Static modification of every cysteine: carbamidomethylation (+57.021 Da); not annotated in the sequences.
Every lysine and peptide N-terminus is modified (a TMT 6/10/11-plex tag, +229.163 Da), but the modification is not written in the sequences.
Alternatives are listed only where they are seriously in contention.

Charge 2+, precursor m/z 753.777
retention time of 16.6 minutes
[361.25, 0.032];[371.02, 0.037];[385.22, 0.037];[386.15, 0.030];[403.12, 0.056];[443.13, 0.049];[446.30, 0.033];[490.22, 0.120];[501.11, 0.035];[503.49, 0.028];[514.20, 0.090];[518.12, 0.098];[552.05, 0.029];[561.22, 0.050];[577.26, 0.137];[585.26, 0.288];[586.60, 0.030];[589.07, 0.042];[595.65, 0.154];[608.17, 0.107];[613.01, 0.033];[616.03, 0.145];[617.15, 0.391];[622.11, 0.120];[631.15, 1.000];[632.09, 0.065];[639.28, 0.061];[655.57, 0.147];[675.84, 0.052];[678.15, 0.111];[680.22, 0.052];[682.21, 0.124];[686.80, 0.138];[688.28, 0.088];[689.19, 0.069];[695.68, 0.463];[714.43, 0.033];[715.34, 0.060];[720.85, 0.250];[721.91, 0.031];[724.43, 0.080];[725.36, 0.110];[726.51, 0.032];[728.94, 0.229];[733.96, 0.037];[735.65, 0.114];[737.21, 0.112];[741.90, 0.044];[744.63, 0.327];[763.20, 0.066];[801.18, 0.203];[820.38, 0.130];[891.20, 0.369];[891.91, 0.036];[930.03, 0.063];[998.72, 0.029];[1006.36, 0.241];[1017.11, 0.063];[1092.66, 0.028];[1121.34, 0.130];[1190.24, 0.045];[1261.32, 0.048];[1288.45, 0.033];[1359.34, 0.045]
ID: MESEGGADDS(ph)AE
Match confidence: very strong, 99%
Chemical formula: C52[13C]4H89N13[15N]O30PS | Theoretical neutral mass: 1505.5432 Da | Explained intensity: 34% | Source protein: Heterogeneous nuclear ribonucleoproteins C1/C2 (HNRNPC, P07910) | Taxon: Homo sapiens | Measured neutral mass: 1505.539 Da | Termini: one end was not made by the enzyme | Stretches of unproven order: none
Interpreted peaks: y4 501.11 | y5 616.03 | y8 801.18 | y10 1017.11 | b1 361.25 | b2 490.22 | b3 577.26 | b5 763.20 | b6 820.38 | b7 891.20 | b8 1006.36 | b9 1121.34 | b10 1288.45 | b11 1359.34 | y4-98 403.12 | y5-98 518.12 | y6-98 589.07 | b4-18 688.28 | b10-98 1190.24 | b11-98 1261.32 | a4 678.15 | prec-18^2 744.63

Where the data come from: Sample source (organism): Homo sapiens. Conditions of this sample: strain: HEK293T; material: cells; extract: phosphopeptide enrichment (Fe-NTA); fraction: 1. The peptides result from digestion with trypsin. The measurements used Orbitrap Fusion Lumos as the mass spectrometer and CID for fragmentation. The fragment scans are low resolution (about ±0.5 m/z).